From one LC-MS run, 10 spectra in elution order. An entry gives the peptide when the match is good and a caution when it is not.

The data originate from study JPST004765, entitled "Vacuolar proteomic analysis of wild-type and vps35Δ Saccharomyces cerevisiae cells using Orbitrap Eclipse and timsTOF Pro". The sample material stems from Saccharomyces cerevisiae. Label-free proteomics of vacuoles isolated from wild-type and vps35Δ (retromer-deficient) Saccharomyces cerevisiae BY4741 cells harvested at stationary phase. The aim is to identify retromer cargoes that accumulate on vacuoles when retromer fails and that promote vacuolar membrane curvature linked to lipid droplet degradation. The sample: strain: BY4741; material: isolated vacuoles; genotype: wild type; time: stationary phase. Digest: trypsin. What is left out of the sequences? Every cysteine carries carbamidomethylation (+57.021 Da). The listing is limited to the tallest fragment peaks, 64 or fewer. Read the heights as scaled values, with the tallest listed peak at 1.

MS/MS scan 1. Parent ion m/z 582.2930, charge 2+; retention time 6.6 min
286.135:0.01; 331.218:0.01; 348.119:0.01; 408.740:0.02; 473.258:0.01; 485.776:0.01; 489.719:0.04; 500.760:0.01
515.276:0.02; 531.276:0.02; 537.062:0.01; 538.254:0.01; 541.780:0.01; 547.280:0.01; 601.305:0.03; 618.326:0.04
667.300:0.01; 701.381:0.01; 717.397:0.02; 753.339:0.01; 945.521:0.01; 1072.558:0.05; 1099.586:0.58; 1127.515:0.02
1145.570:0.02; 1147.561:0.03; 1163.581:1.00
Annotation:
| m/z | ion |
|---|---|
| 331.218 | y2 |
| 618.326 | y5 |
| 717.397 | y6 |
| 408.740 | y7++ |
| 945.521 | y8 |
| 473.258 | y8++ |
| 348.119 | b3 |
| 601.305 | y5-NH3 |
| 538.254 | y9-NH3++ |
| 1163.581 | precursor |
Peptide: AM[+15.9949]EVVASERR
Confidence: 90%
Theoretical neutral mass: 1162.5765 Da
Bonds covered: 5 of 9
Species: Saccharomyces cerevisiae

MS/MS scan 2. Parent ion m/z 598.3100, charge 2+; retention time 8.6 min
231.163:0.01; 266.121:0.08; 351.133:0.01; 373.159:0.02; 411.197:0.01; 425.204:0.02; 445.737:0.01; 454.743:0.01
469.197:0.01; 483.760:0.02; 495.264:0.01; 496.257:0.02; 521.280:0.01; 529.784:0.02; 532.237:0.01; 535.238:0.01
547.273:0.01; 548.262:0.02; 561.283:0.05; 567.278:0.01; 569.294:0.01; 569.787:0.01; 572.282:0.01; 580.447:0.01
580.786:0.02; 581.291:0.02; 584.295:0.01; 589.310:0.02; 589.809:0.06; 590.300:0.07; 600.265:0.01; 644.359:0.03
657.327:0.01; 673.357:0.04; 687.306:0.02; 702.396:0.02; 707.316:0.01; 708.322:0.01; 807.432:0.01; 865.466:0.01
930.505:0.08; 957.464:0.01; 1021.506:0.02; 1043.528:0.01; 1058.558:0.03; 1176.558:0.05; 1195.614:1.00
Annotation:
| m/z | ion |
|---|---|
| 673.357 | y6 |
| 930.505 | y9 |
| 1058.558 | y10 |
| 529.784 | y10++ |
| 266.121 | b2 |
| 1021.506 | b10 |
| 521.280 | y10-NH3++ |
| 589.310 | precursor-H2O++ |
| 589.809 | precursor-NH3++ |
| 1195.614 | precursor |
Peptide: HQSGIGQEALR
Confidence: 90%
Theoretical neutral mass: 1194.6105 Da
Bonds covered: 4 of 10
Species: Saccharomyces cerevisiae

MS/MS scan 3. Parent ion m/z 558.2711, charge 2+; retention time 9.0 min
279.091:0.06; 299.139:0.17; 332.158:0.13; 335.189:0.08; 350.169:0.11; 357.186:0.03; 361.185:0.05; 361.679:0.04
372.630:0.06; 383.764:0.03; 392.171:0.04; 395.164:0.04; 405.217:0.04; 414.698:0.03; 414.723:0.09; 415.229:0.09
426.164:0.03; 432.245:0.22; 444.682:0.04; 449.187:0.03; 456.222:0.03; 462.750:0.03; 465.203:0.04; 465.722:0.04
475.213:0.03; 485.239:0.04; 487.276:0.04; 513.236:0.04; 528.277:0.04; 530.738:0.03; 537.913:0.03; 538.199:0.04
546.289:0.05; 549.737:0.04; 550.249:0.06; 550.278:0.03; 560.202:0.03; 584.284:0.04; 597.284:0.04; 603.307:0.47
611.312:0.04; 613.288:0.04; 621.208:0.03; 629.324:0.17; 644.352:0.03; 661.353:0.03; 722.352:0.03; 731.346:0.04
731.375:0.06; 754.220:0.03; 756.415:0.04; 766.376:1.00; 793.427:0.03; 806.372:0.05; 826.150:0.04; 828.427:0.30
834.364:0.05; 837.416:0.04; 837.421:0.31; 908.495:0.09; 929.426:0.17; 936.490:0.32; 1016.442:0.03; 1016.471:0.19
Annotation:
| m/z | ion |
|---|---|
| 335.189 | y3 |
| 432.245 | y4 |
| 546.289 | y5 |
| 603.307 | y6 |
| 766.376 | y7 |
| 929.426 | y8 |
| 1016.471 | y9 |
| 350.169 | b3 |
| 513.236 | b4 |
| 528.277 | y5-H2O |
| 456.222 | y8-H2O++ |
| 332.158 | b3-H2O |
| 485.239 | a4 |
Peptide: VSYYGNPTSK
Confidence: 99%
Theoretical neutral mass: 1114.5295 Da
Bonds covered: 7 of 9
Species: Saccharomyces cerevisiae

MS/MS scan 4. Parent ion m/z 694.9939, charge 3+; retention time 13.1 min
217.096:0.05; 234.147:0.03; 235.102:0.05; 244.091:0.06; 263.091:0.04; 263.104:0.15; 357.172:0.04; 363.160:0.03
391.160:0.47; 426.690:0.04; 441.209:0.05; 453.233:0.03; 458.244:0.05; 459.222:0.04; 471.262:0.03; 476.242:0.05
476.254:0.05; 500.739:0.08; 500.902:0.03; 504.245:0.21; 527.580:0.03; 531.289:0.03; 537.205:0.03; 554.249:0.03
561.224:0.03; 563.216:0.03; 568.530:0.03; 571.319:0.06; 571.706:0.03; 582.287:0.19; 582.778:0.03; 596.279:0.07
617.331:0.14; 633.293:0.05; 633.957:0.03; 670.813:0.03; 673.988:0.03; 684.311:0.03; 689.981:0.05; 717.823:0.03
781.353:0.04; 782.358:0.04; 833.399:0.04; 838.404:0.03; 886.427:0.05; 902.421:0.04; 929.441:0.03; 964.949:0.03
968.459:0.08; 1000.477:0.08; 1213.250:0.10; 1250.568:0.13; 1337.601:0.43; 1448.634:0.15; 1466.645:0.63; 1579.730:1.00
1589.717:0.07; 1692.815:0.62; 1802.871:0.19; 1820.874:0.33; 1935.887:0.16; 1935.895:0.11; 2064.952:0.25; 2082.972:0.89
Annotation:
| m/z | ion |
|---|---|
| 234.147 | y2 |
| 571.319 | y5 |
| 886.427 | y8 |
| 1000.477 | y9 |
| 500.739 | y9++ |
| 1250.568 | y11 |
| 1337.601 | y12 |
| 1466.645 | y13 |
| 1579.730 | y14 |
| 1692.815 | y15 |
| 1820.874 | y16 |
| 1935.895 | y17 |
| 968.459 | y17++ |
| 263.104 | b2 |
| 391.160 | b3 |
| 504.245 | b4 |
| 617.331 | b5 |
| 833.399 | b7 |
| 1448.634 | y13-H2O |
| 781.353 | y14-H2O++ |
| 838.404 | y15-NH3++ |
| 1802.871 | y16-H2O |
| 902.421 | b8-H2O |
| 363.160 | a3 |
| 2082.972 | precursor |
| 244.091 | internal-DQ |
Peptide: FDQILESSYNNSNHTVSK
Confidence: 99%
Theoretical neutral mass: 2081.9654 Da
Bonds covered: 11 of 17
Species: Saccharomyces cerevisiae

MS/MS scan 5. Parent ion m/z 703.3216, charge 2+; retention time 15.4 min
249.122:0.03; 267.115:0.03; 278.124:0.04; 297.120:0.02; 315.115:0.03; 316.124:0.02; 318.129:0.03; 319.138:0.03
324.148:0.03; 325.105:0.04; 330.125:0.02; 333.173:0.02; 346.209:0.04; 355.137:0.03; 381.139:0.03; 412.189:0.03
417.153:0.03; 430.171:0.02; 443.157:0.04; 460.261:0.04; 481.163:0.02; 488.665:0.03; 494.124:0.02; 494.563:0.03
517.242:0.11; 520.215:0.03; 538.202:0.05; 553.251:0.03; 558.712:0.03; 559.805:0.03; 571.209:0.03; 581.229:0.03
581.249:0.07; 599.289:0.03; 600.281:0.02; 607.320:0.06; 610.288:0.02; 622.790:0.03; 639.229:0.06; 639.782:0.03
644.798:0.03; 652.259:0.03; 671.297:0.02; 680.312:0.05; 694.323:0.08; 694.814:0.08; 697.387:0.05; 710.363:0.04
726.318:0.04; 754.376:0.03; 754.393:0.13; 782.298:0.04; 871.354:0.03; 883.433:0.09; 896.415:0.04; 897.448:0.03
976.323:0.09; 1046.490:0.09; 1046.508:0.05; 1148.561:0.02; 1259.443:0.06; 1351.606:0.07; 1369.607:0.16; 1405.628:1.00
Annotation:
| m/z | ion |
|---|---|
| 726.318 | y5 |
| 896.415 | y7 |
| 517.242 | y8++ |
| 610.288 | y9++ |
| 581.249 | b5 |
| 680.312 | b6 |
| 355.137 | b3-H2O |
| 553.251 | a5 |
| 694.323 | precursor-H2O++ |
| 694.814 | precursor-NH3++ |
| 1405.628 | precursor |
Peptide: GEWHAVSDYWR
Confidence: 90%
Theoretical neutral mass: 1404.6211 Da
Bonds covered: 5 of 10
Species: Saccharomyces cerevisiae

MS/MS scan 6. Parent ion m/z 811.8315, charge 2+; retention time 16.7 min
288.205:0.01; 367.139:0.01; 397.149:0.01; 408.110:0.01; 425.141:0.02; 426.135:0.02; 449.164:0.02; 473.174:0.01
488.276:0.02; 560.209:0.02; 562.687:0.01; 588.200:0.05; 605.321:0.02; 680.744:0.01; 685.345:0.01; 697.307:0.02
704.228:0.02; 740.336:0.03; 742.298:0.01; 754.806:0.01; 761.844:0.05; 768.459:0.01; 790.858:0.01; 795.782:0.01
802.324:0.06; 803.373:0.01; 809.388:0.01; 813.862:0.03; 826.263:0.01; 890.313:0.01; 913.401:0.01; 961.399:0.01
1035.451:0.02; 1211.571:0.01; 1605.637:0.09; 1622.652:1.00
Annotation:
| m/z | ion |
|---|---|
| 488.276 | y5 |
| 1035.451 | y9 |
| 425.141 | b4 |
| 588.200 | b5 |
| 397.149 | a4 |
| 560.209 | a5 |
| 1622.652 | precursor |
Peptide: DDGHYDWMDLNGGK
Confidence: 60%

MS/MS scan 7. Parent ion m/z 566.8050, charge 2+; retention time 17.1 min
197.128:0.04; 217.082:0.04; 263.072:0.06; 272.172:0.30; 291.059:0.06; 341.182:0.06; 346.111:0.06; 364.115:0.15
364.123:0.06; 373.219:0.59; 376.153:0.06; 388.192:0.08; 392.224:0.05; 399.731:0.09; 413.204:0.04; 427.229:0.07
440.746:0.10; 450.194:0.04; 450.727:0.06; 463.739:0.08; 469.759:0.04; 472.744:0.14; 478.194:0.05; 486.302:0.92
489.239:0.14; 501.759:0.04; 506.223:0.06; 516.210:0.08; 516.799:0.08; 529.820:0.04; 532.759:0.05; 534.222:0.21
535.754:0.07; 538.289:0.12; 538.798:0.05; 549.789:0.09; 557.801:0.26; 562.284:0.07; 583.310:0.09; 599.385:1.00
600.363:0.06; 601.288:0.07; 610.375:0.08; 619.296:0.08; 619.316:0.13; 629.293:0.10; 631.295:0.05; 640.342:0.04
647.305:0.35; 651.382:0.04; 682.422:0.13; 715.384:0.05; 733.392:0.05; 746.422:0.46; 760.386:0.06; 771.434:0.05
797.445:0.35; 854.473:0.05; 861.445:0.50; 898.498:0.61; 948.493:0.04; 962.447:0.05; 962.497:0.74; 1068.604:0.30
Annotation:
| m/z | ion |
|---|---|
| 272.172 | y2 |
| 373.219 | y3 |
| 486.302 | y4 |
| 599.385 | y5 |
| 746.422 | y6 |
| 962.497 | y8 |
| 538.289 | y9++ |
| 534.222 | b5 |
| 647.305 | b6 |
| 760.386 | b7 |
| 861.445 | b8 |
| 682.422 | y6-CH4SO |
| 797.445 | y7-CH4SO |
| 898.498 | y8-CH4SO |
| 472.744 | y8-H2O++ |
| 516.210 | b5-H2O |
| 583.310 | b6-CH4SO |
| 629.293 | b6-H2O |
| 506.223 | a5 |
| 557.801 | precursor-H2O++ |
| 217.082 | internal-TD |
| 364.115 | internal-TDM[+15.9949] |
| 376.153 | internal-DM[+15.9949]L |
| 489.239 | internal-DM[+15.9949]LL |
Peptide: GLTDM[+15.9949]LLTPR
Confidence: 99%
Theoretical neutral mass: 1131.5958 Da
Bonds covered: 7 of 9
Species: Saccharomyces cerevisiae

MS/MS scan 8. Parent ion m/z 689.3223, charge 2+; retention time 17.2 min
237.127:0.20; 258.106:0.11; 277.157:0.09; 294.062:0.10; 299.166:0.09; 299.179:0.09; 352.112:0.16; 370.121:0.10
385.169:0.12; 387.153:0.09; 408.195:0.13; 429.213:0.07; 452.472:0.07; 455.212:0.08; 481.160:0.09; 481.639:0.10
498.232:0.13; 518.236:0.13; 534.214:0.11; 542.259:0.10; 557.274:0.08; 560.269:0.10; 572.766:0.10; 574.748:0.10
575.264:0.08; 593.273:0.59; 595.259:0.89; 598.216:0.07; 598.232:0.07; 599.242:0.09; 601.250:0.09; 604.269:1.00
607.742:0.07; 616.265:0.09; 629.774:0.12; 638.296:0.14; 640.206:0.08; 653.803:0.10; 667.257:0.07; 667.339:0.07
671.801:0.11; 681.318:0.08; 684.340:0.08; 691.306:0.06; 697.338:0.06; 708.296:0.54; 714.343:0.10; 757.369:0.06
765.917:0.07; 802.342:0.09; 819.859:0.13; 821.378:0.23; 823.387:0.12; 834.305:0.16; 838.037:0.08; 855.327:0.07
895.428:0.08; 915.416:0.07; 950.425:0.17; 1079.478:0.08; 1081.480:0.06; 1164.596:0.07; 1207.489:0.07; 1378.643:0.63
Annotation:
| m/z | ion |
|---|---|
| 593.273 | y4 |
| 708.296 | y5 |
| 821.378 | y6 |
| 950.425 | y7 |
| 1079.478 | y8 |
| 604.269 | y9++ |
| 653.803 | y10++ |
| 299.166 | b3 |
| 575.264 | y4-H2O |
| 595.259 | y9-H2O++ |
| 387.153 | internal-QEE |
Peptide: AVQEELDWMEK
Confidence: 99%
Theoretical neutral mass: 1376.6282 Da
Bonds covered: 7 of 10
Species: Saccharomyces cerevisiae

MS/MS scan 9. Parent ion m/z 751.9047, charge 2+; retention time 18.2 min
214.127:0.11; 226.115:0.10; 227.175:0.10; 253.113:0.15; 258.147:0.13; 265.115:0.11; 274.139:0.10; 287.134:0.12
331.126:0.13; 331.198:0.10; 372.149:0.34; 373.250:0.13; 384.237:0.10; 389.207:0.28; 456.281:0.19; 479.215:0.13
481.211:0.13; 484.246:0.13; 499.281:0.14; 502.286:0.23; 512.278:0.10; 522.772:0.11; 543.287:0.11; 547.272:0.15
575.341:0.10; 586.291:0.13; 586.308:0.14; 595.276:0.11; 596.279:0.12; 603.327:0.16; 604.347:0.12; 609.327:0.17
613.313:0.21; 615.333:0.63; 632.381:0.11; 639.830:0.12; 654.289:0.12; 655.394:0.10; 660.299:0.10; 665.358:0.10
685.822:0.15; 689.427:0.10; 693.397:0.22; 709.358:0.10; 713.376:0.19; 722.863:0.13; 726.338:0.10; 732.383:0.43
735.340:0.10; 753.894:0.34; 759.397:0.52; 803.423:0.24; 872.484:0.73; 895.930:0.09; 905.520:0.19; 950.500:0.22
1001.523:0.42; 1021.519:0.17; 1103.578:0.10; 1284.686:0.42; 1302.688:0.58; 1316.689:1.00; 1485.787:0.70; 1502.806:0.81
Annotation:
| m/z | ion |
|---|---|
| 759.397 | y6 |
| 872.484 | y7 |
| 1001.523 | y8 |
| 1302.688 | y11 |
| 502.286 | b5 |
| 258.147 | y2-NH3 |
| 499.281 | y4-NH3 |
| 1284.686 | y11-H2O |
| 613.313 | b6-H2O |
| 1502.806 | precursor |
| 372.149 | internal-ENQ |
Peptide: LSSLTEIENQLQK
Confidence: 90%
Theoretical neutral mass: 1501.7988 Da
Bonds covered: 4 of 12
Species: Saccharomyces cerevisiae

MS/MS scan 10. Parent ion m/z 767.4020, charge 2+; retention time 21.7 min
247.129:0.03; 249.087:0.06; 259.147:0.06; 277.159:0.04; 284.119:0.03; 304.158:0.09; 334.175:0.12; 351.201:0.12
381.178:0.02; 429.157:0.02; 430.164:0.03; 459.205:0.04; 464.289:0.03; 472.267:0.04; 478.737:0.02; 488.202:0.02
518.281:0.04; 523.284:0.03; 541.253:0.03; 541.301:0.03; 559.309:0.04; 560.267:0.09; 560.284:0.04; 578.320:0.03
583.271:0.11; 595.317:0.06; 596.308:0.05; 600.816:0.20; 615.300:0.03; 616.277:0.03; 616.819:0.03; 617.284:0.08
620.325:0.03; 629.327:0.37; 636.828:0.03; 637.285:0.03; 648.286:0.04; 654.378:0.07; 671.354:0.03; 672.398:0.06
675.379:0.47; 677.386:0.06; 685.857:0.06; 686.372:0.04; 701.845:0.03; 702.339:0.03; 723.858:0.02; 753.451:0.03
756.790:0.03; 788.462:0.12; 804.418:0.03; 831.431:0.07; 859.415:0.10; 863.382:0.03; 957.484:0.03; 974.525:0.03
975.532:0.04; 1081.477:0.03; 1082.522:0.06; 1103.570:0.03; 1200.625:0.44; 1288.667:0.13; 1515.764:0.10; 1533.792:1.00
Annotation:
| m/z | ion |
|---|---|
| 351.201 | y3 |
| 464.289 | y4 |
| 578.320 | y5 |
| 675.379 | y6 |
| 788.462 | y7 |
| 974.525 | y9 |
| 1103.570 | y10 |
| 1200.625 | y11 |
| 600.816 | y11++ |
| 629.327 | y12++ |
| 685.857 | y13++ |
| 277.159 | b2 |
| 334.175 | b3 |
| 560.267 | b5 |
| 617.284 | b6 |
| 859.415 | b8 |
| 620.325 | y12-H2O++ |
| 259.147 | b2-H2O |
| 1533.792 | precursor |
| 975.532 | y9 iso1 |
Peptide: YIGPEGEIPNIFGK
Confidence: 99%
Theoretical neutral mass: 1532.7875 Da
Bonds covered: 11 of 13
Species: Saccharomyces cerevisiae